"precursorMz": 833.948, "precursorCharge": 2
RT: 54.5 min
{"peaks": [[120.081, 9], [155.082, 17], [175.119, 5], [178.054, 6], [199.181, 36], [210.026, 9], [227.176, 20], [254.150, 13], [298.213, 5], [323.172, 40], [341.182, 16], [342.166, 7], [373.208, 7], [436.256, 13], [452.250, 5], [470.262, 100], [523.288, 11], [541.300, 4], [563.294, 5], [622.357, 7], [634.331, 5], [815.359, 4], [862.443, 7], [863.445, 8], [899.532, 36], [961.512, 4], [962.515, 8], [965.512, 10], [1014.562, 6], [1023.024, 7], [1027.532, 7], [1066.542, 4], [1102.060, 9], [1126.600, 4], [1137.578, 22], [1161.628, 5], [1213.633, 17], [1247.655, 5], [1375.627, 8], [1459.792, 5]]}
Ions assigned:
- y3, 373.208
- y4, 470.262
- y9, 1027.532
- y10, 1126.600
- y11, 1213.633
- b2, 155.082
- b3, 254.150
- b4, 341.182
- b6, 541.300
- y4-H2O, 452.250
- b4-H2O, 323.172
- b5-H2O, 436.256
- b6-H2O, 523.288
- b7-H2O, 622.357
- b11-H2O, 1066.542
Possible peptides:
1) (+26)-AGVSISVDDLTIPPEK: high
Theoretical neutral mass: 1665.8825 Da
Backbone bonds with an ion: 8 of 15
Taxon: Synechocystis sp.
Observed mass: 1665.881 Da

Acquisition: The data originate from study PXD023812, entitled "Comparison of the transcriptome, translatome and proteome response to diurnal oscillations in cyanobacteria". The sample material stems from Synechocystis sp. PCC 6803 substr. GT-I. Sample details: strain: PCC 6803 substrain GT-I; material: cells; medium: BG-11; setting: turbidostat photobioreactor, artificial day-night light regime, 7% CO2. Protease for the digest: trypsin. Instrument used: Q Exactive HF. Fragmentation used: HCD.